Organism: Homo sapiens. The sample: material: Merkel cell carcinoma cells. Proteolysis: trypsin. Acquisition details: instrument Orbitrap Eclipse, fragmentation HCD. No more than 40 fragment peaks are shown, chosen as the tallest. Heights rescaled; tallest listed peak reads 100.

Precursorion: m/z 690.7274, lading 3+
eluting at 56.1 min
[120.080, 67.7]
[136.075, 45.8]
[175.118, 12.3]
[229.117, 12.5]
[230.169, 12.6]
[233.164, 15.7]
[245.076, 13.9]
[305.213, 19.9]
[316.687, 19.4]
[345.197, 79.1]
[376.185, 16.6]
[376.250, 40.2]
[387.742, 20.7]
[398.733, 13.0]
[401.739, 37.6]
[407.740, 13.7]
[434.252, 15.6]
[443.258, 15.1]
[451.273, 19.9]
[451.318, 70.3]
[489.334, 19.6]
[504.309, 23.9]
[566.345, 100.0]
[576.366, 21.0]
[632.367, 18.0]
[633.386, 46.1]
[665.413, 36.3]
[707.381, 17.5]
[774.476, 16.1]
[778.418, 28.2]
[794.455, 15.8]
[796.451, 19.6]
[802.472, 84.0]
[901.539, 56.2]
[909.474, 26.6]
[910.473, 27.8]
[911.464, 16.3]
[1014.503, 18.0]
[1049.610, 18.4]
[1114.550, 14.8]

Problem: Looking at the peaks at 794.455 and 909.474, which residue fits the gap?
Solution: The gap is 115.019, which matches aspartate (D), residue mass 115.027.

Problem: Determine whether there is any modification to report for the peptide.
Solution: Yes, it is modified: a TMTpro tag on the N-terminus and a TMTpro tag on K13.

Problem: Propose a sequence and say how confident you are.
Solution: [+304.2071]-AQQGIVFLDEVDK[+304.2071] (0.99)

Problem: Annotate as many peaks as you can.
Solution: y2+ = 566.345, b5+ = 802.472, y1+ = 451.318, imm. F = 120.080, b6+ = 901.539, b1+ = 376.250, y3+ = 665.413, y5+ isotope = 910.473, y5+ = 909.474, b2+ = 504.309, cleaved tag = 305.213, b3+ = 632.367, internal-FLD = 376.185, a5+ = 774.476, y4+ = 794.455, internal-DE = 245.076, internal-LD = 229.117
Further peaks fit a co-eluting peptide: [+304.2071]-ALSGYC[+57.0215]GFMAANLYAR (3+), giving y1+ = 175.118, b2+ = 489.334, b3+ = 576.366, b4+ = 633.386, y6+ = 707.381, y7+ = 778.418, b5+ = 796.451